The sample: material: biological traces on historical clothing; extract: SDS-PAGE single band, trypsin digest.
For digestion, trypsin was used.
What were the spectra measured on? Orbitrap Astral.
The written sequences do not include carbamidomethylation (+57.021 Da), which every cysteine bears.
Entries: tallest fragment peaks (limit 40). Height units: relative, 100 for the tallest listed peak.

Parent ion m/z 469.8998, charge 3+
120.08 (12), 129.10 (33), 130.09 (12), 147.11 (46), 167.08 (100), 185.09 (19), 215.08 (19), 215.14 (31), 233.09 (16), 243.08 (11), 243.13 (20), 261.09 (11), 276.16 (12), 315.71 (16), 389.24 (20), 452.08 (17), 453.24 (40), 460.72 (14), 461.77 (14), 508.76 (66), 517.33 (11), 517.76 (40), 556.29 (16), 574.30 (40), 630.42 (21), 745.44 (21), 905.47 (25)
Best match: EMLECDLKLEK (99%)
Modified residues: only the fixed ones
Calculated monoisotopic mass: 1406.6785 Da
Mass error: -0.7 ppm
Neutral mass: 1406.678 Da
Order not fixed by the main ion series: E1-M2
Fragment matches: 508.76 -> y8-H2O^2+, 147.11 -> y1, 453.24 -> y7^2+, 517.76 -> y8^2+, 574.30 -> y9^2+, 129.10 -> y1-H2O, 215.14 -> int LE-CO, 905.47 -> y7, 745.44 -> y6, 630.42 -> y5, 243.13 -> int LE, 389.24 -> y3, 233.09 -> a2, 315.71 -> y5^2+, 130.09 -> y1-NH3, 276.16 -> y2, 517.33 -> y4, 243.08 -> b2-H2O, 261.09 -> b2